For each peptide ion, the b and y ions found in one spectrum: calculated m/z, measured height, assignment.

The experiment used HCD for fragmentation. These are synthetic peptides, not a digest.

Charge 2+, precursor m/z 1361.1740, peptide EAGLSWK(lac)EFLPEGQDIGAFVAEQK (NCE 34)
```
* 258.108/15 = b3
* 275.171/17 = y2
* 475.251/28 = y4
* 574.320/19 = y5
* 721.388/16 = y6
* 792.425/12 = y7
* 849.446/44 = y8
* 962.531/20 = y9
* 1262.638/15 = y12
* 1488.733/100 = y14
* 1601.817/17 = y15
```

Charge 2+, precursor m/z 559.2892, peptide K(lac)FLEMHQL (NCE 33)
```
* 132.102/7 = y1
* 260.160/26 = y2
* 348.192/77 = b2
* 397.219/84 = y3
* 429.713/11 = b6++
* 461.276/41 = b3
* 493.742/12 = b7++
* 528.260/71 = y4
* 590.318/16 = b4
* 657.302/49 = y5
* 721.359/7 = b5
* 770.387/100 = y6
* 858.418/18 = b6
* 917.455/54 = y7
```

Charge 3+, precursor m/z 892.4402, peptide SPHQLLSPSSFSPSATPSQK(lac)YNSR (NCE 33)
```
* 175.119/8 = y1
* 185.092/15 = b2
* 262.151/4 = y2
* 322.151/2 = b3
* 376.194/6 = y3
* 450.210/5 = b4
* 526.262/19 = y8++
* 539.257/8 = y4
* 563.294/7 = b5
* 576.786/2 = y9++
* 634.817/2 = b12++
* 676.378/13 = b6
* 704.347/7 = y12++
* 739.373/10 = y5
* 763.410/14 = b7
* 867.432/5 = y6
* 947.495/3 = b9
* 954.464/13 = y7
* 1034.526/8 = b10
* 1051.517/100 = y8
* 1152.564/20 = y9
* 1181.595/4 = b11
* 1223.601/10 = y10
* 1268.627/9 = b12
* 1310.634/8 = y11
* 1407.686/24 = y12
* 1494.718/2 = y13
* 1624.797/2 = b16
```

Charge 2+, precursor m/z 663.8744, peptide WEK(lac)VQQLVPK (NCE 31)
```
* 147.113/16 = y1
* 244.166/100 = y2
* 316.129/11 = b2
* 343.234/11 = y3
* 436.219/4 = b6++
* 456.318/2 = y4
* 492.761/1 = b7++
* 516.245/20 = b3
* 570.835/1 = y9++
* 584.377/2 = y5
* 615.314/3 = b4
* 712.435/11 = y6
* 743.372/2 = b5
* 811.504/20 = y7
* 871.431/2 = b6
* 984.515/3 = b7
* 1011.620/18 = y8
* 1083.583/1 = b8
* 1140.662/8 = y9
```

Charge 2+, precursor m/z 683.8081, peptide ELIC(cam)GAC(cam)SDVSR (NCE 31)
```
* 175.119/16 = y1
* 243.134/71 = b2
* 262.151/11 = y2
* 356.218/13 = b3
* 361.219/15 = y3
* 397.677/1 = y7++
* 426.187/1 = y8++
* 476.246/8 = y4
* 506.203/32 = y9++
* 516.249/1 = b4
* 562.745/5 = y10++
* 563.278/13 = y5
* 573.270/1 = b5
* 644.307/3 = b6
* 723.309/34 = y6
* 794.346/14 = y7
* 851.368/91 = y8
* 1011.398/100 = y9
* 1105.465/1 = b10
* 1124.482/20 = y10
```

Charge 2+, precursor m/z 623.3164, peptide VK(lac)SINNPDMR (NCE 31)
```
* 175.119/20 = y1
* 300.192/38 = b2
* 306.159/36 = y2
* 387.224/14 = b3
* 413.227/1 = b7++
* 421.186/3 = y3
* 430.208/1 = y7++
* 500.308/1 = b4
* 518.239/17 = y4
* 573.782/5 = y9++
* 632.282/10 = y5
* 746.325/25 = y6
* 825.446/1 = b7
* 859.409/15 = y7
* 946.441/100 = y8
* 1146.557/8 = y9
```

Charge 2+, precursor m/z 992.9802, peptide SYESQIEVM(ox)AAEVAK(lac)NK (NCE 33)
```
* 147.113/27 = y1
* 251.103/99 = b2
* 261.156/37 = y2
* 380.145/63 = b3
* 461.272/96 = y3
* 467.177/30 = b4
* 532.309/100 = y4
* 595.236/23 = b5
* 631.377/52 = y5
* 760.420/44 = y6
* 831.457/50 = y7
* 902.494/55 = y8
* 1049.530/78 = y9
* 1148.598/54 = y10
* 1277.641/99 = y11
```

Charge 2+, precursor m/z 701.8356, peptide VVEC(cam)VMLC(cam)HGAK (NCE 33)
```
* 147.113/45 = y1
* 199.144/68 = b2
* 218.150/21 = y2
* 275.171/22 = y3
* 328.187/11 = b3
* 412.230/39 = y4
* 458.231/7 = y8++
* 488.217/15 = b4
* 538.246/19 = y9++
* 572.261/49 = y5
* 602.767/23 = y10++
* 652.301/5 = y11++
* 685.345/51 = y6
* 816.385/100 = y7
* 915.454/58 = y8
* 1075.484/58 = y9
* 1204.527/82 = y10
```

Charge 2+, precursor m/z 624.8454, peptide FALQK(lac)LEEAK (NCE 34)
```
* 147.113/41 = y1
* 218.150/27 = y2
* 219.113/93 = b2
* 332.197/11 = b3
* 347.193/20 = y3
* 459.251/8 = y7++
* 476.235/29 = y4
* 515.793/8 = y8++
* 589.319/49 = y5
* 789.435/100 = y6
* 917.494/62 = y7
* 1030.578/67 = y8
* 1101.615/25 = y9
```

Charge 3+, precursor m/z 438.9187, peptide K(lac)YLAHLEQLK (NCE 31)
```
* 147.113/64 = y1
* 260.197/16 = y2
* 315.695/2 = y5++
* 343.187/31 = b5++
* 364.187/24 = b2
* 384.224/100 = y6++
* 388.255/12 = y3
* 399.729/4 = b6++
* 419.743/70 = y7++
* 464.250/17 = b7++
* 476.285/78 = y8++
* 477.271/37 = b3
* 517.298/30 = y4
* 528.280/16 = b8++
* 548.308/20 = b4
* 557.816/87 = y9++
* 584.822/1 = b9++
* 630.382/67 = y5
* 685.367/16 = b5
* 767.441/25 = y6
* 798.451/4 = b6
* 838.478/40 = y7
* 927.493/15 = b7
* 951.562/2 = y8
* 1055.552/8 = b8
* 1114.625/1 = y9
```

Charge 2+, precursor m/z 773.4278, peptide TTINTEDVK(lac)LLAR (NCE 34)
```
* 175.119/52 = y1
* 203.103/37 = b2
* 246.156/23 = y2
* 359.240/14 = y3
* 472.324/21 = y4
* 672.440/34 = y5
* 771.509/41 = y6
* 886.536/48 = y7
* 1015.578/53 = y8
* 1116.626/65 = y9
* 1230.669/100 = y10
* 1343.753/24 = y11
```

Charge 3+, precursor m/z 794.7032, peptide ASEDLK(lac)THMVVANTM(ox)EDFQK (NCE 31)
```
* 138.089/2 = y2++
* 147.113/70 = y1
* 159.076/100 = b2
* 275.171/41 = y2
* 288.119/11 = b3
* 403.146/27 = b4
* 407.176/5 = y6++
* 422.240/39 = y3
* 477.730/20 = b8++
* 514.721/2 = y8++
* 516.230/32 = b5
* 537.267/48 = y4
* 550.240/4 = y9++
* 592.784/9 = b10++
* 599.774/1 = y10++
* 642.319/14 = b11++
* 649.308/19 = y11++
* 666.309/32 = y5
* 714.828/11 = y12++
* 716.346/13 = b6
* 734.859/4 = b13++
* 783.358/19 = y13++
* 813.345/33 = y6
* 817.394/4 = b7
* 914.392/41 = y7
* 923.422/2 = b16++
* 933.940/21 = y15++
* 954.453/30 = b8
* 990.482/19 = y16++
* 1028.435/50 = y8
* 1047.995/12 = y17++
* 1085.493/52 = b9
* 1099.472/74 = y9
* 1112.517/33 = y18++
* 1156.033/9 = y19++
* 1184.562/32 = b10
* 1198.541/30 = y10
* 1283.630/32 = b11
* 1297.609/13 = y11
* 1354.667/15 = b12
* 1428.650/6 = y12
* 1468.710/4 = b13
* 1565.709/5 = y13
```

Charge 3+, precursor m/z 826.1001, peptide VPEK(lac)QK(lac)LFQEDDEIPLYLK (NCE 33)
```
* 147.113/14 = y1
* 197.128/24 = b2
* 260.197/14 = y2
* 326.171/44 = b3
* 423.260/22 = y3
* 427.735/25 = b6++
* 484.277/4 = b7++
* 526.287/8 = b4
* 536.344/5 = y4
* 633.397/100 = y5
* 654.346/24 = b5
* 686.361/5 = b10++
* 746.481/13 = y6
* 755.377/18 = y12++
* 854.462/53 = b6
* 875.524/7 = y7
* 967.546/51 = b7
* 990.551/12 = y8
* 1105.578/17 = y9
* 1114.614/13 = b8
* 1234.620/23 = y10
* 1242.673/4 = b9
* 1362.679/6 = y11
* 1509.747/2 = y12
```